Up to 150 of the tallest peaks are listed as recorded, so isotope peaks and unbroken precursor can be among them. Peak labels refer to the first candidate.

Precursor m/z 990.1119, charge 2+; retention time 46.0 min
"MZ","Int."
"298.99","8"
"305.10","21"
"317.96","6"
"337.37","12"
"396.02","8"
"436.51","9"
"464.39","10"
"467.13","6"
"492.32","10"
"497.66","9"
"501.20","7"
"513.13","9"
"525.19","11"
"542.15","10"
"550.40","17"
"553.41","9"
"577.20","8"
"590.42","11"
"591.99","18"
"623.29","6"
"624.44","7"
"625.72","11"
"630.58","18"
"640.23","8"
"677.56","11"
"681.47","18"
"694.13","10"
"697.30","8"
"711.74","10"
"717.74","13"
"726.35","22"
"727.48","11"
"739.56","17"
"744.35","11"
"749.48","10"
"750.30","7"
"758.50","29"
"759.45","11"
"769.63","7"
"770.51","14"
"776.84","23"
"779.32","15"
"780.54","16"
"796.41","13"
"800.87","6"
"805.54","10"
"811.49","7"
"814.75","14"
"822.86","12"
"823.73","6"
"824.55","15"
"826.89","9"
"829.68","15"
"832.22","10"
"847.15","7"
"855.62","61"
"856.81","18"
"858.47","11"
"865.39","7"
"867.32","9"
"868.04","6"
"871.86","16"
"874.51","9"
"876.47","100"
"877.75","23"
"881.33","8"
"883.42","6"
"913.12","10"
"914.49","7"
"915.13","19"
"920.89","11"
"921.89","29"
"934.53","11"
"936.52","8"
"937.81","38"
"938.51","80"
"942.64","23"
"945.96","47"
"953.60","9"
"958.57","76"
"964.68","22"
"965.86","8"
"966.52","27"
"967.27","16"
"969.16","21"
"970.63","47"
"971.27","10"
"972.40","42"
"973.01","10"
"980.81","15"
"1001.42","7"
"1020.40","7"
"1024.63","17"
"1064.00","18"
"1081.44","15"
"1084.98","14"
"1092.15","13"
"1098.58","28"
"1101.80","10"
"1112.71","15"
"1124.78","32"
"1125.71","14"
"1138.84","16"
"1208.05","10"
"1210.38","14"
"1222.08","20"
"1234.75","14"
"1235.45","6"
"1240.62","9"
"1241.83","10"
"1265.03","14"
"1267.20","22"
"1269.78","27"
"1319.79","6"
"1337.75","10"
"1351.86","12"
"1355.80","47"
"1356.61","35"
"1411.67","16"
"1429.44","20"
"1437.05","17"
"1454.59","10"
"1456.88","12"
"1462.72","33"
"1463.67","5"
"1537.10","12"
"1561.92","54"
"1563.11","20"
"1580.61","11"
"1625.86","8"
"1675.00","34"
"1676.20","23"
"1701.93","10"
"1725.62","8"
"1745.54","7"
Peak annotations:
mz,ion
305.10,y3 +TGK
630.58,y6 +LVI
758.50,y7 +Q
855.62,y8 +P
492.32,y9^2+ +Q
1112.71,y10 +E
1240.62,y11 +K
1355.80,y12 +D
624.44,b6
739.56,b7 +D
1124.78,b10 +KEQ
1561.92,b14
1675.00,b15 +I
1337.75,y12-18
868.04,y16-18^2+
337.37,b3-18
759.45,y7 iso1
856.81,y8 iso1
1125.71,b10 iso1
1356.61,y12 iso1
1563.11,b14 iso1
1676.20,b15 iso1
Possible identities:
  LLKAVVDKEQPQLVITGK (99%)
PTMs: none
Molecular formula: C90H159N23O26
Precursor error: +13.4 ppm
Explained intensity: 22%
Precursor neutral mass: 1978.209 Da

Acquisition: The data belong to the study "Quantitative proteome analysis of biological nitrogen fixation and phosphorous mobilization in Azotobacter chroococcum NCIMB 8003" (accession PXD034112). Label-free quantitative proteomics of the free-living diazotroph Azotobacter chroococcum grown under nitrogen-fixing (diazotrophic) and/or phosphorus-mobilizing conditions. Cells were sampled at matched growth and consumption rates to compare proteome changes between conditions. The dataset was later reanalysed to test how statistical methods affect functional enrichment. Sample conditions: organism: Azotobacter chroococcum; strain: NCIMB 8003; material: cells. Digested with trypsin. Fragmentation: CID; instrument: Orbitrap Fusion. MS2 resolution: low (0.5 m/z tolerance).